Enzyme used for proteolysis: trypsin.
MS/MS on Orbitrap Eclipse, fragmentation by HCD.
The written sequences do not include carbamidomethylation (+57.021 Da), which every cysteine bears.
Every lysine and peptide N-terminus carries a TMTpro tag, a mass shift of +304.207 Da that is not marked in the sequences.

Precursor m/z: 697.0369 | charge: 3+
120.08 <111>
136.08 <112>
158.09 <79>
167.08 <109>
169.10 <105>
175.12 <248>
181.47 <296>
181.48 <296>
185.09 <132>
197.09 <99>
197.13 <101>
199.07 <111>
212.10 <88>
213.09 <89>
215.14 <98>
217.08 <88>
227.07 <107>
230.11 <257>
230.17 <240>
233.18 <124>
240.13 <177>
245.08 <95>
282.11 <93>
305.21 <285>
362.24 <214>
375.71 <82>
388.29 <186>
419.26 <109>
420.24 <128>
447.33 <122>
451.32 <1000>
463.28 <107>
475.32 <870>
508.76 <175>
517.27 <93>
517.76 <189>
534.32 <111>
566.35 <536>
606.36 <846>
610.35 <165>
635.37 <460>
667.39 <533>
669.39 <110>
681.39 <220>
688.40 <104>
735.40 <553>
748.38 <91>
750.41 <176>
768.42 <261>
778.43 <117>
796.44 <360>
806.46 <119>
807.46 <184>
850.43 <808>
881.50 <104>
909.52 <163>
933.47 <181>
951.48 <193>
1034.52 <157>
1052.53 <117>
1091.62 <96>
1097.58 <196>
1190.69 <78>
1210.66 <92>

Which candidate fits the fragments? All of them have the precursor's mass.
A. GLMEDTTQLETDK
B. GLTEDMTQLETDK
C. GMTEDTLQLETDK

A - GLMEDTTQLETDK.

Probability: 99%
Explained peaks: 451.32 -> y1; 566.35 -> y2; 667.39 -> y3; 796.44 -> y4; 909.52 -> y5; 362.24 -> b1; 475.32 -> b2; 606.36 -> b3; 735.40 -> b4; 850.43 -> b5; 951.48 -> b6; 1052.53 -> b7; 778.43 -> y4-H2O; 933.47 -> b6-H2O; 1034.52 -> b7-H2O; 447.33 -> a2; 199.07 -> int DT-H2O; 212.10 -> int TQ-H2O; 217.08 -> int DT; 227.07 -> int ED-H2O; 230.11 -> int TQ; 245.08 -> int ED; 305.21 -> cleaved tag